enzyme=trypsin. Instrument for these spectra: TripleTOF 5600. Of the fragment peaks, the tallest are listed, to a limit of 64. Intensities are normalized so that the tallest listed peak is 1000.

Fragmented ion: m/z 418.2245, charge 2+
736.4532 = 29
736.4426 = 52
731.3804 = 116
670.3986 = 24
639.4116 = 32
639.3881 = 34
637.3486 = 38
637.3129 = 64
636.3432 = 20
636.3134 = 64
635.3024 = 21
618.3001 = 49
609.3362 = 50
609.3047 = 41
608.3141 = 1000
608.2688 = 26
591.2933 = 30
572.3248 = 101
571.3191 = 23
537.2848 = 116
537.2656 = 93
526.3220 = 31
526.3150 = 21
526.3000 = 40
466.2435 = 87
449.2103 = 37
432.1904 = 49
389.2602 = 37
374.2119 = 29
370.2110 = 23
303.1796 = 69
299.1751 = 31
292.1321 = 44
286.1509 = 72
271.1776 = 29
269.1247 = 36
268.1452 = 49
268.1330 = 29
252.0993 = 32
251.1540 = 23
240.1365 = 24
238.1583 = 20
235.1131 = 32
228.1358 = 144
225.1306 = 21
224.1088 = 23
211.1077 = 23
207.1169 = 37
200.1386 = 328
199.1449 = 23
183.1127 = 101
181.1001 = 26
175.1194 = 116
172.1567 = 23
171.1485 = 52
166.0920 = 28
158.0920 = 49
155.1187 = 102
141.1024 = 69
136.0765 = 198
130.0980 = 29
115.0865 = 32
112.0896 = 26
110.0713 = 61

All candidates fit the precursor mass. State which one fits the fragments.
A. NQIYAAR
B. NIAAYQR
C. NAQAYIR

Candidate B. Matches among the b and y ions: 1 for A, 8 for B and 1 for C.

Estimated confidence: 99%
Matched peaks: 112.0896 -> immonium R-NH3; 136.0765 -> immonium Y; 158.0920 -> y1-NH3; 175.1194 -> y1; 200.1386 -> a2; 207.1169 -> internal AY-CO; 211.1077 -> b2-NH3; 228.1358 -> b2; 235.1131 -> internal AY; 271.1776 -> a3; 286.1509 -> y2-NH3; 292.1321 -> internal YQ; 299.1751 -> b3; 303.1796 -> y2; 370.2110 -> b4; 449.2103 -> y3-NH3; 466.2435 -> y3; 537.2848 -> y4; 591.2933 -> y5-NH3; 608.3141 -> y5